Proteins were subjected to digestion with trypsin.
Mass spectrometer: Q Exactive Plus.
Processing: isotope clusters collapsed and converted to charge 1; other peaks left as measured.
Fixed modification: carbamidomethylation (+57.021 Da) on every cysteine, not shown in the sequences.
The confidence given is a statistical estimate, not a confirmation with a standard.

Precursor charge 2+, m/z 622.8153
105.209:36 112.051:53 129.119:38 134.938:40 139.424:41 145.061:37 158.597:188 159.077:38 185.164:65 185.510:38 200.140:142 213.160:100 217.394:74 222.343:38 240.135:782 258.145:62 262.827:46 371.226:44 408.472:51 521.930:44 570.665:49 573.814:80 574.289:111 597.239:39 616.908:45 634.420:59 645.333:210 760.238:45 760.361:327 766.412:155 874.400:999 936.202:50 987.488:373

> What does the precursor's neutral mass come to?
1243.616 Da, which is the difference m/z − 1.00728 multiplied by 2.

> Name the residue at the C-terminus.
Lysine (K).

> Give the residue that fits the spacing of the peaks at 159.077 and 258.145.
Observed 99.068, residue mass 99.068, matched to valine (V).

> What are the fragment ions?
  159.077 b(2)
  185.164 int. VL-CO
  200.140 y(2)-H2O
  213.160 int. VL
  240.135 b(3)-H2O
  258.145 b(3)
  371.226 b(4)
  574.289 y(5)
  645.333 y(6)
  760.361 y(7)
  874.400 y(8)
  987.488 y(9)

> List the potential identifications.
GTVLNDANNQAK (secure, 99%)

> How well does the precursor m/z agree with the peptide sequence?
The calculated m/z comes out at 622.8151, for an error of +0.3 ppm.

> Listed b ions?
b2, b3 and b4.